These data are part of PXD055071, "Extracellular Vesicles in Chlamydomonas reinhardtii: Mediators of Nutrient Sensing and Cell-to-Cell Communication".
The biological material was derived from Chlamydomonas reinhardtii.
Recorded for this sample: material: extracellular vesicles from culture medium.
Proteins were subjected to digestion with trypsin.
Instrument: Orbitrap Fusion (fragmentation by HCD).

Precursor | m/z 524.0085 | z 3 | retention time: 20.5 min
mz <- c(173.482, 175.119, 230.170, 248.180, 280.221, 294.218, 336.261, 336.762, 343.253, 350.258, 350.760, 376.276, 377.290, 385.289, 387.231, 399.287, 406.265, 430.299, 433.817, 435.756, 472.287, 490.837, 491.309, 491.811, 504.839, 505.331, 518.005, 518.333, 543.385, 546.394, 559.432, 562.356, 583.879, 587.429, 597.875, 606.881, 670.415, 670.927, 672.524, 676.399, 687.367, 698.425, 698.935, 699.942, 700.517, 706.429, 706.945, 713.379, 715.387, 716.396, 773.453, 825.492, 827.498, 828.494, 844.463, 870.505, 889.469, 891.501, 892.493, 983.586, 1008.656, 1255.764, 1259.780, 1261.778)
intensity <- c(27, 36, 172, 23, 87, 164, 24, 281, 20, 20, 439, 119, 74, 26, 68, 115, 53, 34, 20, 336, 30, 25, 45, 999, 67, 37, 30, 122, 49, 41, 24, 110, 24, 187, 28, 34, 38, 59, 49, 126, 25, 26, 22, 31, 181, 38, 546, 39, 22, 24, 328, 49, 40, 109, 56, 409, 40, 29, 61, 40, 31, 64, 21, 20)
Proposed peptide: (tmt)-K(tmt)LPPNWK(tmt)
P(correct): 99%
Modified residues: a TMT 6/10/11-plex tag on the N-terminus, a TMT 6/10/11-plex tag on K1 and a TMT 6/10/11-plex tag on K7 | Theoretical neutral mass: 1569.0011 Da | Error: +1.6 ppm | Share of listed intensity explained: 48% | Cleavages seen: 6 of 6 | Protein match: Small ribosomal subunit protein uS15 N-terminal domain-containing protein (CHLRE_07g331900v5, A8IGY1) | Organism: Chlamydomonas reinhardtii | Precursor neutral mass: 1569.004 Da
Peak labels:
mz,ion
230.170,tag ion
294.218,b(1)++
350.760,b(2)++
376.276,y(1)
387.231,y(4)++
399.287,b(3)++
435.756,y(5)++
504.839,b(5)++
518.005,precursor-H2O+++
518.333,precursor-NH3+++
559.432,a(1)
562.356,y(2)
587.429,b(1)
597.875,b(6)++
672.524,a(2)
676.399,y(3)
700.517,b(2)
773.453,y(4)
870.505,y(5)
983.586,y(6)
1008.656,b(5)